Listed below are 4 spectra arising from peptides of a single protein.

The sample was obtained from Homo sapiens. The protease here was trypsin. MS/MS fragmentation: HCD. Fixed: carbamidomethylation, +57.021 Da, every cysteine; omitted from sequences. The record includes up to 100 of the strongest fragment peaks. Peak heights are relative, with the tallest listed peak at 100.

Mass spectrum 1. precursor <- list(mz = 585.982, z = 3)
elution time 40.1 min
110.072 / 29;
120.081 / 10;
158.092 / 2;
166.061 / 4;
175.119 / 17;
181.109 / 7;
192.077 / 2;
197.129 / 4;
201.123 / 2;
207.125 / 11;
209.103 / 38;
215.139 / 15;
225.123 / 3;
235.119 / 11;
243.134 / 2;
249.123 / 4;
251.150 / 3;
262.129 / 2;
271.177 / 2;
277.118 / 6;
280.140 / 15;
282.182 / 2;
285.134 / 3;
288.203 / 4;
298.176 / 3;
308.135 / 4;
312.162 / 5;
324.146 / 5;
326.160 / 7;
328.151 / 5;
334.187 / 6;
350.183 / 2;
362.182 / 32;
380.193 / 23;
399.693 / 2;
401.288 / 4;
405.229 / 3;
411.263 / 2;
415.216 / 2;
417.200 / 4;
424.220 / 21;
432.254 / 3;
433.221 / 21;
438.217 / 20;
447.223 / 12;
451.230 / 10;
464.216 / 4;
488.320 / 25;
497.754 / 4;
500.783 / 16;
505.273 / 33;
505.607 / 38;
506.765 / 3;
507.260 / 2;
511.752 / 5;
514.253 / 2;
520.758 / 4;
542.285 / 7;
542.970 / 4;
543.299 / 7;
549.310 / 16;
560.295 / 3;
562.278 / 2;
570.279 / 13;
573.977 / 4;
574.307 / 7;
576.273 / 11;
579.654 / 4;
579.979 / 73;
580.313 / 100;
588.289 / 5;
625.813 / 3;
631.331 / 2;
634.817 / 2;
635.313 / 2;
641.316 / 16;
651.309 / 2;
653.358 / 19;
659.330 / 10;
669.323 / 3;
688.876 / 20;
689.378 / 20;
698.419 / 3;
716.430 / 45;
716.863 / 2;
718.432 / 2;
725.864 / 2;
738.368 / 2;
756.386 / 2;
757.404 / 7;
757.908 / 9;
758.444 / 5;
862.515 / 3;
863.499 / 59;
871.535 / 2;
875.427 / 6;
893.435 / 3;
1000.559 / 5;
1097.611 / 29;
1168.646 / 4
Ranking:
* ELHAHAPHFQ(+0.98)VSLLR [near certain]
Labelled peaks: immonium H 110.072, immonium F 120.081, y(1)-17 158.092, y(1) 175.119, int. HA-28 181.109, int. SL 201.123, int. PH-28 207.125, int. HA 209.103, a(2) 215.139, b(2)-18 225.123, int. PH 235.119, b(2) 243.134, int. FQ(+0.98)-28 249.123, int. LH 251.150, y(2)-17 271.177, int. FQ(+0.98) 277.118, int. AHA 280.140, int. HF 285.134, y(2) 288.203, b(3)-18 362.182, b(3) 380.193, y(3) 401.288, int. HAHA 417.200, y(7)(2+) 432.254, b(4)-18 433.221, b(8)-18(2+) 438.217, b(8)(2+) 447.223, b(4) 451.230, y(4) 488.320, y(8)(2+) 500.783, y(13)(3+) 505.273, y(13)(3+)+i 505.607, b(9)-18(2+) 511.752, b(9)(2+) 520.758, y(14)(3+) 542.970, y(14)(3+)+i 543.299, y(9)(2+) 549.310, a(5) 560.295, b(5)-18 570.279, b(10)-18(2+) 576.273, precursor-18(3+) 579.979, precursor-18(3+)+i 580.313, b(5) 588.289, b(11)-18(2+) 625.813, a(6) 631.331, b(11)(2+) 634.817, b(11)(2+)+i 635.313, b(6)-18 641.316, y(11)(2+) 653.358, b(6) 659.330, b(12)-18(2+) 669.323, y(12)(2+) 688.876, y(12)(2+)+i 689.378, y(6)-18 698.419, y(6) 716.430, b(13)-18(2+) 725.864, b(7)-18 738.368, b(7) 756.386, y(13)(2+) 757.404, y(13)(2+)+i 757.908, y(7) 863.499, b(8)-18 875.427, b(8) 893.435, y(8) 1000.559, y(9) 1097.611, y(10) 1168.646

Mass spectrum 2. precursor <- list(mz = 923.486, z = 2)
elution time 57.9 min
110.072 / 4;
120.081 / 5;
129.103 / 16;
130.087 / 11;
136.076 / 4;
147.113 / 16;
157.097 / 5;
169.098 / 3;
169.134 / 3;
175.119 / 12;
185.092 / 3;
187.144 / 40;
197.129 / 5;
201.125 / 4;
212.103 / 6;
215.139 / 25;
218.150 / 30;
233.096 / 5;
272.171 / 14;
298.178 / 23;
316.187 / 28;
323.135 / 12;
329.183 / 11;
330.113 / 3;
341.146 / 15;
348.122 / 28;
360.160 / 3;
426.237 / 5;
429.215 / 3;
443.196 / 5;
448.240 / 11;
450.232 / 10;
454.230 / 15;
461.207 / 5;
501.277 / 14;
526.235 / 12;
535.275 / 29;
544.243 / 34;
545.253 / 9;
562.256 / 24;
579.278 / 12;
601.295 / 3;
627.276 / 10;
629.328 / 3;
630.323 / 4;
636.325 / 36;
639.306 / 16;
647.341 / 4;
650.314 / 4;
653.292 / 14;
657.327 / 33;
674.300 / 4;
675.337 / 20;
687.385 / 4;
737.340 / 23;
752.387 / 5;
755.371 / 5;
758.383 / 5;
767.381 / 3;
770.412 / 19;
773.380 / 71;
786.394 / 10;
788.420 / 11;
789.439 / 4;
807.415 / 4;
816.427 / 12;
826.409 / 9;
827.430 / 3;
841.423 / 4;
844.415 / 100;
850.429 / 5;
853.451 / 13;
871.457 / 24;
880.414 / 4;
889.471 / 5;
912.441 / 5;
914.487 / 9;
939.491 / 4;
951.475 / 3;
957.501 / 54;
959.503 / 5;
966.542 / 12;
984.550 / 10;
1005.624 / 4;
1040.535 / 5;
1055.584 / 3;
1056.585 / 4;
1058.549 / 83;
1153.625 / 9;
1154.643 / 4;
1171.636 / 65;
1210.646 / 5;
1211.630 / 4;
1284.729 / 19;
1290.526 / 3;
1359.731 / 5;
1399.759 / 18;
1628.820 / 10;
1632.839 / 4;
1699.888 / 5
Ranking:
* TLTMDILTLAHTSTEAK [near certain]
Labelled peaks: immonium H 110.072, y(1)-18 129.103, y(1)-17 130.087, y(1) 147.113, a(2) 187.144, b(2)-18 197.129, y(2)-17 201.125, b(2) 215.139, y(2) 218.150, int. TM 233.096, b(3)-18 298.178, b(3) 316.187, y(3)-18 329.183, int. TMD-18 330.113, int. TMD 348.122, int. MDI 360.160, b(4)-18 429.215, y(4) 448.240, int. LTMD 461.207, y(5) 535.275, b(5)-18 544.243, b(5) 562.256, y(6) 636.325, b(12)-18(2+) 647.341, b(6)-18 657.327, b(6) 675.337, y(7)-18 755.371, b(7)-18 770.412, y(7) 773.380, b(7) 788.420, y(15)-18(2+) 807.415, y(15)(2+) 816.427, y(8)-18 826.409, b(16)-18(2+) 841.423, y(8) 844.415, b(16)(2+) 850.429, b(8)-18 871.457, b(8) 889.471, precursor-18(2+) 914.487, y(9)-18 939.491, y(9) 957.501, b(9)-18 984.550, y(10)-18 1040.535, b(10)-18 1055.584, b(10)-18+i 1056.585, y(10) 1058.549, y(11)-18 1153.625, y(11) 1171.636, b(11) 1210.646, y(12) 1284.729, y(13) 1399.759, b(15) 1628.820

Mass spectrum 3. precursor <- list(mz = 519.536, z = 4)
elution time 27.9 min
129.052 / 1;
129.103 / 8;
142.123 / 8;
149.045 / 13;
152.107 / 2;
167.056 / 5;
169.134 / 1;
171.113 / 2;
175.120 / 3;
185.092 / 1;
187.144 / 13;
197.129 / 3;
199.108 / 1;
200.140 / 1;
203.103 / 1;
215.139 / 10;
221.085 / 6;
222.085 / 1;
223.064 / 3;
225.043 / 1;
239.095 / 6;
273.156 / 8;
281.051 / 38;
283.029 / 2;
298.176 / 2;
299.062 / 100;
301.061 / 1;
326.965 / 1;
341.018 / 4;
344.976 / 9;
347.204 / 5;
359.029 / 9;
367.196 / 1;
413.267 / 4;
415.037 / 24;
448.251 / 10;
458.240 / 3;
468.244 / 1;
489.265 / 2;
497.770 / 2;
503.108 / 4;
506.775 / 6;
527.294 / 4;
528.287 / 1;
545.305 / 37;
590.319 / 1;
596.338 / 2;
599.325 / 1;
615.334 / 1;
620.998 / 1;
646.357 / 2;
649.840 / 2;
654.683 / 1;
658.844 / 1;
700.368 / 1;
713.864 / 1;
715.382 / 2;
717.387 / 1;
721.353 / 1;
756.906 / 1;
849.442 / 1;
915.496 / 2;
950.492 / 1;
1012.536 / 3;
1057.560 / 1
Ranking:
* ITTSAKTTMKPPTATPTTAR [near certain]
Labelled peaks: y(1) 175.120, a(2) 187.144, b(2)-18 197.129, b(2) 215.139, y(5)(2+) 273.156, b(3)-18 298.176, y(3) 347.204, int. PPTA 367.196, y(4) 448.251, y(9)(2+) 458.240, b(9)(2+) 468.244, y(10)-18(2+) 497.770, y(10)(2+) 506.775, y(5)-18 527.294, y(5)-17 528.287, y(5) 545.305, y(18)(3+) 620.998, y(6) 646.357, y(19)(3+) 654.683, y(7)-17 700.368, b(14)(2+) 715.382, y(7) 717.387, b(15)-18(2+) 756.906, y(9) 915.496, y(10) 1012.536

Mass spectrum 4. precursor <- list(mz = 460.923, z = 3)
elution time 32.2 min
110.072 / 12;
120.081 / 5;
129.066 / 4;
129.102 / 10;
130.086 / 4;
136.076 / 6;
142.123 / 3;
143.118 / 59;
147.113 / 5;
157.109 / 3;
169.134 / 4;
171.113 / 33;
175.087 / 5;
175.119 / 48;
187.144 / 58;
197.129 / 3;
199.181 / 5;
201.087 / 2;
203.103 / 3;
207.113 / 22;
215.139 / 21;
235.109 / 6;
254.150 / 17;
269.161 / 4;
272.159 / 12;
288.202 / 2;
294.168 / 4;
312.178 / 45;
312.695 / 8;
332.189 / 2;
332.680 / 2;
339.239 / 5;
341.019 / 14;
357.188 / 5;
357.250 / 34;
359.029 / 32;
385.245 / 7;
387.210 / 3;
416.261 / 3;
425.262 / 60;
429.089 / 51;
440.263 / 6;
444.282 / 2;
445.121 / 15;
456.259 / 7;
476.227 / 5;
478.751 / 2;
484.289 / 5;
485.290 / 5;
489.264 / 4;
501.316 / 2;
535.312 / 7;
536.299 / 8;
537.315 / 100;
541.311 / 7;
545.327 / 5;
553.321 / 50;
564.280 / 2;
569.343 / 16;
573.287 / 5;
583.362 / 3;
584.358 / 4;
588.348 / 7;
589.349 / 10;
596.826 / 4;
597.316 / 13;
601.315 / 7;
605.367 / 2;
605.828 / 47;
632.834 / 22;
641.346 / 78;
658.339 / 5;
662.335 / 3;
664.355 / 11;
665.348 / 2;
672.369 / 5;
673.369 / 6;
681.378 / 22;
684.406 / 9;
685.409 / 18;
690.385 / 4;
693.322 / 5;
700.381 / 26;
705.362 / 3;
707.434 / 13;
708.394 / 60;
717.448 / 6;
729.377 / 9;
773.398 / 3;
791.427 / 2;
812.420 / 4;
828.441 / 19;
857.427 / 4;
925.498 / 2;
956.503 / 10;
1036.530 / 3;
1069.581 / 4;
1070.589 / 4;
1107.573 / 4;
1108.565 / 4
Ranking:
* VAERLMQQLHR [near certain]
Labelled peaks: immonium H 110.072, a(2) 143.118, y(1)-18 157.109, b(2) 171.113, y(1) 175.119, int. AE 201.087, a(3) 272.159, y(2)-18 294.168, y(2) 312.178, y(5)-17(2+) 332.680, int. AER 357.188, y(3) 425.262, b(4) 456.259, b(8)(2+) 478.751, y(4)-18 535.312, y(4)-17 536.299, y(8)(2+) 541.311, y(4) 553.321, b(5) 569.343, y(9)-18(2+) 596.826, y(9)-17(2+) 597.316, y(9)(2+) 605.828, y(10)-17(2+) 632.834, y(10)(2+) 641.346, y(5)-17 664.355, y(5) 681.378, b(6) 700.381, y(6) 812.420, b(7) 828.441, y(7) 925.498, b(8) 956.503, b(9) 1069.581, b(9)+i 1070.589

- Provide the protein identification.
  Mucin-20 (MUC20, Q8N307).

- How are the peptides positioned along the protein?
  TLTMDILTLAHTSTEAK (154-170), ITTSAKTTMKPPTATPTTAR (628-647), VAERLMQQLHR (680-690), ELHAHAPHFQVSLLR (691-705).

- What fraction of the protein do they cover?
  Covered: 63 of 709 residues = 9%.